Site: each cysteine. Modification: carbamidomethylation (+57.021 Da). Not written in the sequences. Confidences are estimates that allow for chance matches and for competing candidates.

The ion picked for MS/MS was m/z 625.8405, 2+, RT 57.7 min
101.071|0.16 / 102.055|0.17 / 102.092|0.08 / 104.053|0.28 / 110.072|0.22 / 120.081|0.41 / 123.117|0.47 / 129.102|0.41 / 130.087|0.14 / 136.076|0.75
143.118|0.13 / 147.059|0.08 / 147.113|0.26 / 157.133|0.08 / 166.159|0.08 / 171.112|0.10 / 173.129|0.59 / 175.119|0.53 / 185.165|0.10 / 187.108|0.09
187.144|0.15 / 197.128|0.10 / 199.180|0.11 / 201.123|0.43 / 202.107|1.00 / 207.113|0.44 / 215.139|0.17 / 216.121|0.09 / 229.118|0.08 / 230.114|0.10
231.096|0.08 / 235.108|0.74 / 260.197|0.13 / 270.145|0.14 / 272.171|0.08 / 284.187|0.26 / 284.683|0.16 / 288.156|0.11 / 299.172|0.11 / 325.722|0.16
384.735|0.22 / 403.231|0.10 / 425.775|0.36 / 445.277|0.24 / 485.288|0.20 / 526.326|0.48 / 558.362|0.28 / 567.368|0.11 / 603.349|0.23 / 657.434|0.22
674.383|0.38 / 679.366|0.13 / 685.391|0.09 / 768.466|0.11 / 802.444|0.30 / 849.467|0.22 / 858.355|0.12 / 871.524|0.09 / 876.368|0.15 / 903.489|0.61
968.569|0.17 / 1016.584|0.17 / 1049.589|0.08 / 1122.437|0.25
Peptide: YAITQASILDR - 0.99
Modifications: none
Elemental formula: C55H91N15O18
Error: -0.2 ppm
Explained intensity: 29%
Protein match: Uncharacterized protein (Esi_0024_0059, D8LJ47)
Location: 217-227
Neutral mass: 1249.666 Da
Residues the ladder does not order: Y1-A2, S7-I8, L9-D10
Assigned peaks:
175.119  y1
403.231  y3
603.349  y5
674.383  y6
802.444  y7
903.489  y8
1016.584  y9
235.108  b2
207.113  a2
101.071  Q immonium
136.076  Y immonium
Likely also present: EERESGSTMDVVIGQLK (3+), giving y1 147.113, y2 260.197, y4 445.277, y5 558.362, y6 657.434, y8 871.524, b8 876.368, b10 1122.437

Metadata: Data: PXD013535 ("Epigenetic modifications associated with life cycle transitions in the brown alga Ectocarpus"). Sample origin: Ectocarpus siliculosus. Experimental condition: strain: Ec32; material: histones from isolated nuclei; extract: acid-extracted histones, SDS-PAGE gel band, protease digest. Cleaved with trypsin. Acquired on Q Exactive HF-X with HCD.